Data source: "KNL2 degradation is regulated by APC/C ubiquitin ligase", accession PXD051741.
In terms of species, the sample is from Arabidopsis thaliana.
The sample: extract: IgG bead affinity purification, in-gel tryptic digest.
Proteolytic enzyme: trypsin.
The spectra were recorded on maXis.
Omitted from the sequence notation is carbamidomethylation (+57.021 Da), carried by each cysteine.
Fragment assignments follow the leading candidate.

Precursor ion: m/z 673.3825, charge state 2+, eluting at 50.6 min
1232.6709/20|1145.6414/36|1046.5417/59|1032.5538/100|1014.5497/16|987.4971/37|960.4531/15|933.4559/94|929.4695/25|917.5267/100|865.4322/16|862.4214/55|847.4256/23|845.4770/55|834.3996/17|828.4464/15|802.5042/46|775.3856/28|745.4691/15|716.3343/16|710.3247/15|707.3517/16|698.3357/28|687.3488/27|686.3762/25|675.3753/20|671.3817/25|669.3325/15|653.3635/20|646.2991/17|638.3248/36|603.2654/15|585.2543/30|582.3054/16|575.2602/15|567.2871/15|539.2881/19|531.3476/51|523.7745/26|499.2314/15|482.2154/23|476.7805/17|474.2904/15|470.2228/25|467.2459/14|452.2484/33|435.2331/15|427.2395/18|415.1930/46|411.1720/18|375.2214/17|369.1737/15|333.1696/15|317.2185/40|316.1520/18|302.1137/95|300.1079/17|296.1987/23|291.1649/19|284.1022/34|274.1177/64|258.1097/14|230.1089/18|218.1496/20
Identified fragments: y_2+ at 218.1496 | y_3+ at 317.2185 | y_5+ at 531.3476 | y_8+ at 802.5042 | y_9+ at 917.5267 | y_10+ at 1032.5538 | y_11+ at 1145.6414 | y_12+ at 1232.6709 | y_10-H2O+ at 1014.5497 | b_3-H2O+ at 296.1987 | int(SID) at 316.1520
Peptide call: LSIDN(deam)GTLTIVAK
How sure: very strong, 99%
Monoisotopic mass: 1344.7500 Da
Precursor error: +0.3 ppm
Bonds covered: 8 of 12
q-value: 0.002
Order not shown by the fragments: G6-L8, T9-I10, A12-K13